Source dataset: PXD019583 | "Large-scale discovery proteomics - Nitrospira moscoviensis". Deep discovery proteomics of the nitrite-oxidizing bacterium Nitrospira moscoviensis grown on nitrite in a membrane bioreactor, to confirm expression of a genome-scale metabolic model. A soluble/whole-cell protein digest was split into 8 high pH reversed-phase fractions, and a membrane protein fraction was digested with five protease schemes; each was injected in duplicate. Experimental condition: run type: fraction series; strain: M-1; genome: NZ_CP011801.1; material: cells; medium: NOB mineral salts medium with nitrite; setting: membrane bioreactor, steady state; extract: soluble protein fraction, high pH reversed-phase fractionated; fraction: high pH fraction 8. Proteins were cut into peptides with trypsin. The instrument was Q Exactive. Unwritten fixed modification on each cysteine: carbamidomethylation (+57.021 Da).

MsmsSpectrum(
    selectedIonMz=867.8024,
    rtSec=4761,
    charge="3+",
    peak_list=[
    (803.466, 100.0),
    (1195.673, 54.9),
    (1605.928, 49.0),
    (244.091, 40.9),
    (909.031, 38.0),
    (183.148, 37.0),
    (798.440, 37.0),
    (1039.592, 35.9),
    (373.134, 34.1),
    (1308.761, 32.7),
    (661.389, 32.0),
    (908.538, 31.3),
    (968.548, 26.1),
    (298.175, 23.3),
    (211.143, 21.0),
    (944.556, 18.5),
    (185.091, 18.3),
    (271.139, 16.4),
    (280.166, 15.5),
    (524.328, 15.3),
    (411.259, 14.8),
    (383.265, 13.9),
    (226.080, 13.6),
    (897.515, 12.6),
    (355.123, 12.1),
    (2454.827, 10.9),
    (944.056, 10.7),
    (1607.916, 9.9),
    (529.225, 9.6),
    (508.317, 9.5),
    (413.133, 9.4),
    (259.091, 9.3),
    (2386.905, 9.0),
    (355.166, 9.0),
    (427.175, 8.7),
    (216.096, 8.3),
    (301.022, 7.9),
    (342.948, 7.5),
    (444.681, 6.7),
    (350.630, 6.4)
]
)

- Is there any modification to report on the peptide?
  No, there is none to report.

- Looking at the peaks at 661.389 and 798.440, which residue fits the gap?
  The spacing comes out at 137.051. That corresponds to histidine (H), residue mass 137.059.

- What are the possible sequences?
  GVNEEWAPIPSLLGVAAVHHHLVR (very high)

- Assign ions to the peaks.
  - 803.47: y15^2
- 1195.67: y11
- 1605.93: y15
- 244.09: internal-NE
- 909.03: y17^2 iso1
- 183.15: internal-PI-CO
- 798.44: y6
- 1039.59: y9
- 373.13: internal-NEE
- 1308.76: y12
- 661.39: y5
- 908.54: y17^2
- 968.55: y8
- 298.18: internal-IPS
- 211.14: internal-PI
- 944.56: y18^2 iso1
- 185.09: internal-PS
- 271.14: b3
- 280.17: internal-IPS-H2O
- 524.33: y4
- 411.26: internal-IPSL
- 383.27: internal-LLGV
- 226.08: internal-NE-H2O
- 897.52: y7
- 355.12: internal-NEE-H2O
- 944.06: y18^2
- 529.23: b5
- 259.09: internal-EE
- 216.10: internal-NE-CO

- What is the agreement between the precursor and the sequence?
  The theoretical m/z is 867.8065, which gives an error of -4.7 ppm.

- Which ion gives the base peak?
  The signal at m/z 803.466 is annotated y15^2: the last 15 residues (PSLLGVAAVHHHLVR), charge 2+.

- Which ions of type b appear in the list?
  b3 and b5.

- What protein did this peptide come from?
  Glutamate synthase [NADPH] large chain (gltB, A0A0K2GHL8), residues 633 to 656.